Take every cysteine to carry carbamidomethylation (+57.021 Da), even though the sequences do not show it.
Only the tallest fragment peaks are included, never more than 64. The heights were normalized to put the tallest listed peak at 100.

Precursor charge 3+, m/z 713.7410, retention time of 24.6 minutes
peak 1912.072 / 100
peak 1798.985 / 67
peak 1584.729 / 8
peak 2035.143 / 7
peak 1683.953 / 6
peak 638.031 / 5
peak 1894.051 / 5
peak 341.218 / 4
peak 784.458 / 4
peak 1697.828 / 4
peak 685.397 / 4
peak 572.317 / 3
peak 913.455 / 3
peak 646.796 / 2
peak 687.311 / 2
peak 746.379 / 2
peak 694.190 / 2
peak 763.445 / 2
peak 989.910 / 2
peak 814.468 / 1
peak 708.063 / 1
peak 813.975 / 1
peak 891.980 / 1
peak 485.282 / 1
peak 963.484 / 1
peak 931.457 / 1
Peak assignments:
b3+: 341.218
y4+: 485.282
y5+: 572.317
y17+++: 638.031
y6+: 685.397
p-NH3+++: 708.063
y13++: 763.445
y7+: 784.458
y14++: 813.975
y15+: 1683.953
y16+: 1798.985
y17-H2O+: 1894.051
y17+: 1912.072
First choice: NILN[Deamidated]GTVFREPIVISNVPR
Confidence: favoured, 70%
Could also be: NILNGTVFREPIVISNVPR picked at isotope +1 (outside chance, 25%)
Either deamidation, or the instrument picked a heavier isotope.

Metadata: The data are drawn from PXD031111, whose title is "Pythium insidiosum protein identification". Origin (species): Pythium sp. PV So7. Protein digestion was performed with trypsin. These spectra were measured on Bruker Daltonics micrOTOF series.